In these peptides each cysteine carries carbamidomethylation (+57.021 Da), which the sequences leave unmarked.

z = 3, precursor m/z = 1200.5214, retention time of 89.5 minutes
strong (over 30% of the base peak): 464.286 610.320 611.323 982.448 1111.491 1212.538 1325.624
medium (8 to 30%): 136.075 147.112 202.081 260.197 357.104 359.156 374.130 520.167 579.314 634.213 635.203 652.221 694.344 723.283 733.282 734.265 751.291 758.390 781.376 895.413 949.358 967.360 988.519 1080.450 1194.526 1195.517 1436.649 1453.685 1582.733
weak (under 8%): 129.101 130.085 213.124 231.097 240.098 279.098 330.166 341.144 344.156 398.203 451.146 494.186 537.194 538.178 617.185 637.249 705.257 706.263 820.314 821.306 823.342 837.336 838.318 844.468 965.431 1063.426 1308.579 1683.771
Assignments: 147.11: y1, 260.20: y2, 464.29: y4, 579.31: y5, 694.34: y6, 781.38: y7, 895.41: y8, 982.45: y9, 1111.49: y10, 1212.54: y11, 1325.62: y12, 1453.69: y13, 1582.73: y14, 1683.77: y15, 202.08: b2, 374.13: b4, 537.19: b5, 652.22: b6, 751.29: b7, 838.32: b8, 967.36: b9, 1080.45: b10, 129.10: y1-18, 130.09: y1-17, 965.43: y9-17, 1195.52: y11-17, 1436.65: y13-17, 357.10: b4-17, 520.17: b5-17, 634.21: b6-18, 733.28: b7-18, 734.27: b7-17, 820.31: b8-18, 949.36: b9-18, 1063.43: b10-17, 1194.53: precursor-18^3, 231.10: internal-TE, 279.10: internal-DY, 330.17: internal-SEL, 341.14: internal-QTE-18, 344.16: internal-SQQ, 359.16: internal-QTE, 451.15: internal-GDYD, 494.19: internal-TDNY, 136.08: Imm-Y
Top candidate: NSGDYDVSELTDNYSQQTEQITESNSDDGFLK (confidence 99%)
Modifications: none
Precursor error: +2.2 ppm
Explained intensity: 77%
Cleavages seen: 22 of 31
Source protein: CGL160/ATPI domain-containing protein (KIW84_074385, A0A9D4VS79)
Location: 93-124
Protein's organism: Pisum sativum
Observed mass: 3598.542 Da
Order not shown by the fragments: N1-S2, G3-D4, T11-Q17, G29-F30

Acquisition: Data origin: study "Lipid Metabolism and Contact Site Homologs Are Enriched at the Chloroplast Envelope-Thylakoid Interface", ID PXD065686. Organism: Lathyrus oleraceus. Conditions of this sample: material: chloroplast membrane fraction; extract: sucrose gradient membrane fraction, in-gel tryptic digest. Cleaved with trypsin. The mass spectrometer used for acquisition was Orbitrap Eclipse.